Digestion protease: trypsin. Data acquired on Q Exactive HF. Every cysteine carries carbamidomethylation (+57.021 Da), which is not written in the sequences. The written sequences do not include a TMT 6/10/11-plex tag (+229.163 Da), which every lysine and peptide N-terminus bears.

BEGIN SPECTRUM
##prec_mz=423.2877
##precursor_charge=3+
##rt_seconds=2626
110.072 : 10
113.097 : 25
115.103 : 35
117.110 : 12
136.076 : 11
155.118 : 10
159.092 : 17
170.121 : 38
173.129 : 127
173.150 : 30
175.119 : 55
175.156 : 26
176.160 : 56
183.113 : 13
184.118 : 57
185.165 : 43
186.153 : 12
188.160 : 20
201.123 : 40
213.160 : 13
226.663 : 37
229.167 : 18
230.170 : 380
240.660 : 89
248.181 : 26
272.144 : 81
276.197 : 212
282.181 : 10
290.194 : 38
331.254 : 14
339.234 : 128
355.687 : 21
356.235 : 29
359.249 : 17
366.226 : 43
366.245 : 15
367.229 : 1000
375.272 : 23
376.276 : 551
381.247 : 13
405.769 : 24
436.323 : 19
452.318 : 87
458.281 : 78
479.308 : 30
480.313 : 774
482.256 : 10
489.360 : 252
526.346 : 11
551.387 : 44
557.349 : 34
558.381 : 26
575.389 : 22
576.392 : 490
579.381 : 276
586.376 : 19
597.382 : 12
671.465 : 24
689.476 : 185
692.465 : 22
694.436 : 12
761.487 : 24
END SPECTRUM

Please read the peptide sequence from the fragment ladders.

The 3+ precursor at m/z 423.2877 corresponds to a neutral mass of 1266.841 Da.

Start at 19.018 (water plus a proton) and follow the y series from the C-terminus:
y1 376.276: +357.258 = K(+229.16)
y2 489.360: +113.084 = L/I
y3 576.392: +87.032 = S
y4 689.476: +113.084 = L/I
Step from the last y ion to MH+: 578.37 = a stretch of undetermined residues

b series from the N-terminal end, starting value H+ (1.007):
b1 367.229: +366.222 = H with the terminal +229.16
b2 480.313: +113.084 = L/I
b3 579.381: +99.068 = V
b4 692.465: +113.084 = L/I
(MH+ - H2O) less the final b ion: 557.37 = a stretch of undetermined residues

We match the spectrum to HLVLSLK, calculated mass 1266.843 Da. The ladders do not distinguish L from I.

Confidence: 99%
Ion assignments: y_1 (376.276), y_2 (489.360), y_3 (576.392), y_4 (689.476), b_1 (367.229), b_1++ (184.118), b_2 (480.313), b_2++ (240.660), b_3 (579.381), b_3++ (290.194), b_4 (692.465), y_1-NH3 (359.249), y_3-H2O (558.381), y_4-H2O (671.465), b_5-H2O (761.487), b_5-H2O++ (381.247), a_1 (339.234), a_2 (452.318), a_3 (551.387), int(LS-CO) (173.129), int(LS-H2O) (183.113), int(LV-CO) (185.165), int(LS) (201.123), int(LV) (213.160), immonium H (110.072), cleaved tag (230.170)